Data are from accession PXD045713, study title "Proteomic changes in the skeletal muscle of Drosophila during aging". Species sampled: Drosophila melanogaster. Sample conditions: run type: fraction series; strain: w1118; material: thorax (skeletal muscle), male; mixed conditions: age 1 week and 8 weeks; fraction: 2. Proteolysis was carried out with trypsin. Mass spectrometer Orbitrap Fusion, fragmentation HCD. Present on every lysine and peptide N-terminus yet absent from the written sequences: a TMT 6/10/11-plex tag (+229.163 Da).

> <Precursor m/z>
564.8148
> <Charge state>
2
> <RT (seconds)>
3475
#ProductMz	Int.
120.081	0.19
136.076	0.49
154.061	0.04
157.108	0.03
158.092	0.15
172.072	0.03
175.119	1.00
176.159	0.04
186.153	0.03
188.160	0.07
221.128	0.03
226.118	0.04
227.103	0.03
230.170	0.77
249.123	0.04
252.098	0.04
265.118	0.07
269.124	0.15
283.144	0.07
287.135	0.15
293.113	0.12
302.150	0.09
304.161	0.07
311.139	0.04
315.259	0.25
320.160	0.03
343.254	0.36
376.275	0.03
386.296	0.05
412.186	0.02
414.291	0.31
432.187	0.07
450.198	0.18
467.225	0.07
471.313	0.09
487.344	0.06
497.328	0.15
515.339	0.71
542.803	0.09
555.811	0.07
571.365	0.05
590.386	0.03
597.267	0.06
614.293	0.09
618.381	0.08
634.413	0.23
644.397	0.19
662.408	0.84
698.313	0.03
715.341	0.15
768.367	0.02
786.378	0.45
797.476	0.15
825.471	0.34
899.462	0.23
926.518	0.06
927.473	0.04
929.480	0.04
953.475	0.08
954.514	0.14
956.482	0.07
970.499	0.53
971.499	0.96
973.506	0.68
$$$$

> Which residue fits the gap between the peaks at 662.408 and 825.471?
The interval measures 163.063 and matches tyrosine (Y), residue mass 163.063.

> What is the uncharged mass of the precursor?
Evaluating 2 × (m/z − 1.00728) gives 1127.615 Da.

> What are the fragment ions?
y1 +R 175.119, y2 +E 304.161, y3 +Y 467.225, y4 +F 614.293, y5 +T 715.341, y6 +A 786.378, b1 +L 343.254, b2 +A 414.291, b3 +T 515.339, b4 +F 662.408, b5 +Y 825.471, b6 +E 954.514, y1-H2O 157.108, y1-NH3 158.092, y2-NH3 287.135, y3-NH3 450.198, y4-NH3 597.267, y5-NH3 698.313, y6-H2O 768.367, b3-H2O 497.328, b4-H2O 644.397, a1 315.259, a2 386.296, a3 487.344, a4 634.413, a5 797.476, a6 926.518, precursor-H2O++ 555.811, int. TF-CO 221.128, int. TF 249.123, int. YE-CO 265.118, int. FY-CO 283.144, int. YE 293.113, int. ATF-H2O 302.150, int. FY 311.139, int. ATF 320.160, int. TFY 412.186, F immonium 120.081, Y immonium 136.076, tag ion 230.170

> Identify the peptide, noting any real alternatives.
1. LATFYER [0.99]

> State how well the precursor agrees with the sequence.
m/z calculated: 564.8162. Resulting error: -2.4 ppm.

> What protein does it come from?
V-type proton ATPase catalytic subunit A isoform 1 (Vha68-1, P48602), residues 379 to 385.

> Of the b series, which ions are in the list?
b1, b2, b3, b4, b5 and b6.